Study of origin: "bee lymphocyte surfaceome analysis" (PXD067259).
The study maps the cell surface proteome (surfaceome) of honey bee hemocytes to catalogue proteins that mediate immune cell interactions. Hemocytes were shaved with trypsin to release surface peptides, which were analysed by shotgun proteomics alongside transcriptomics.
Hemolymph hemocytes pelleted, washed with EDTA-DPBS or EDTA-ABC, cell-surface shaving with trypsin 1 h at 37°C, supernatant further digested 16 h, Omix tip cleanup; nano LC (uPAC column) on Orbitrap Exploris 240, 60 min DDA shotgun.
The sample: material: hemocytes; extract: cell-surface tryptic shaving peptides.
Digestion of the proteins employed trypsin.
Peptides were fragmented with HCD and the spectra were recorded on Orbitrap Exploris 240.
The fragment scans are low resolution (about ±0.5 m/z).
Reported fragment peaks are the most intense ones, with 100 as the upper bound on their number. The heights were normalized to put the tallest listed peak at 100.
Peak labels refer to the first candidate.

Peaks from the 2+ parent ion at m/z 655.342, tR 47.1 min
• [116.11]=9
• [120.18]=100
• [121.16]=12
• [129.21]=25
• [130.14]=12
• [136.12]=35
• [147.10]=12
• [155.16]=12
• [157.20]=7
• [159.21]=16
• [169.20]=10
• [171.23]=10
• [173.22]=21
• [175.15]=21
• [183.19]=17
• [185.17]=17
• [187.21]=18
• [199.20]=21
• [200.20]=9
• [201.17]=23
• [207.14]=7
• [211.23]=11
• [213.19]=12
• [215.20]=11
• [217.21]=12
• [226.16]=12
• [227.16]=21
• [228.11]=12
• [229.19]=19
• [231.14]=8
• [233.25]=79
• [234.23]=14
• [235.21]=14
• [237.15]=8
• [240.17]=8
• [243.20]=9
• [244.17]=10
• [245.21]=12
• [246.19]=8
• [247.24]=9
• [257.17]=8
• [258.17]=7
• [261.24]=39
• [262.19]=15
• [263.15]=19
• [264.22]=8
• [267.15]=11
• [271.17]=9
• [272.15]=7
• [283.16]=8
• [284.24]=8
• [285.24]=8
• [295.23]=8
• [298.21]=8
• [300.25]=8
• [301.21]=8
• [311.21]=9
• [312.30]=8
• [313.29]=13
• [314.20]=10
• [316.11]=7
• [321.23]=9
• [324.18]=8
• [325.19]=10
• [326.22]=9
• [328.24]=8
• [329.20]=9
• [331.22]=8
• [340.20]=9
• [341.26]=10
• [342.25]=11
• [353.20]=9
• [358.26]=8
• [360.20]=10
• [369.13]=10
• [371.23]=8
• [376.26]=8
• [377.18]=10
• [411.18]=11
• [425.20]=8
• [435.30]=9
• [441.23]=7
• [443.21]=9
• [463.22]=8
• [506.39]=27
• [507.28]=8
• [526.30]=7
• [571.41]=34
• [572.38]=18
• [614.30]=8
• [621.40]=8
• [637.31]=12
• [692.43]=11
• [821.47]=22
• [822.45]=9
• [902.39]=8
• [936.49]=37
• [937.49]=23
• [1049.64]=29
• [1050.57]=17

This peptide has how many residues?
A total of 11 residues.

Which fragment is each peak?
imm. F	120.18
a2	233.25
b2	261.24
y8	936.49
y9	1049.64
y4	506.39
y8 M+1	937.49
y7	821.47
y1	175.15
y9 M+1	1050.57
y6	692.43
y3	435.30
b2-H2O	243.20
y5^2	311.21
y7 M+1	822.45
y5	621.40
y4 M+1	507.28
y1-H2O	157.20

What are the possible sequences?
LFIDEADAFLR
Match confidence: confident, 99%

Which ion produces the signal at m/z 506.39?
At m/z 506.39: y4, corresponding to the last 4 residues (AFLR), charge 1+.

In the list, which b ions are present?
b2.